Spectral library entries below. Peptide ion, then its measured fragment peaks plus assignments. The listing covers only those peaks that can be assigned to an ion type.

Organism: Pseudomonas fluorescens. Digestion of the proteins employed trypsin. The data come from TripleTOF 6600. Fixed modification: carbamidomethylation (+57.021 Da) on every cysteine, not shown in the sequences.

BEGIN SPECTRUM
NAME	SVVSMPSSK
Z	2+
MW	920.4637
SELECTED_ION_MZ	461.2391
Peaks
159.114 = 0.196 [a2]
187.108 = 0.213 [b2]
286.177 = 0.024 [b3]
368.188 = 0.038 [y7^2]
418.231 = 0.151 [y4]
549.269 = 0.102 [y5]
636.302 = 0.430 [y6]
735.370 = 1.000 [y7]
END SPECTRUM
Estimated confidence: near certain